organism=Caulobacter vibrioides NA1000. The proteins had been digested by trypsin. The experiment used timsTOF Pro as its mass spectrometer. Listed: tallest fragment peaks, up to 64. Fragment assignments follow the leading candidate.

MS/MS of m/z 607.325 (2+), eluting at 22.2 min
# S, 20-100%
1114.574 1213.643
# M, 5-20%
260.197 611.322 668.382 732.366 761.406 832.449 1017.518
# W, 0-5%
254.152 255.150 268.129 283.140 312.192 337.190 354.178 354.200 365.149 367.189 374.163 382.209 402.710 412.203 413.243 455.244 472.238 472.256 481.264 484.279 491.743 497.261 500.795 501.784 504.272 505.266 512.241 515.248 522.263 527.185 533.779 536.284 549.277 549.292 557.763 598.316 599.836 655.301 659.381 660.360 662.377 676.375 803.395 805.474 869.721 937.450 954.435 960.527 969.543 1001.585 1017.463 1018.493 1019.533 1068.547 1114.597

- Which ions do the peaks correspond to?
  260.197 = y_2 +LK; 504.272 = y_4 +ED; 660.360 = y_6 +GV; 761.406 = y_7 +T; 832.449 = y_8 +A; 1017.518 = y_10 +GQ; 1114.574 = y_11 +P; 254.152 = b_3 +VPG; 382.209 = b_4 +Q; 611.322 = b_7 +ATG; 954.435 = b_10 +VED; 472.238 = y_9-NH3^2+; 549.277 = y_11-NH3^2+; 536.284 = b_6-H2O; 598.316 = p-H2O^2+; 1213.643 = p; 283.140 = int(PGQ); 354.178 = int(PGQA)

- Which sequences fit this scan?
  VPGQATGVEDLK (0.99)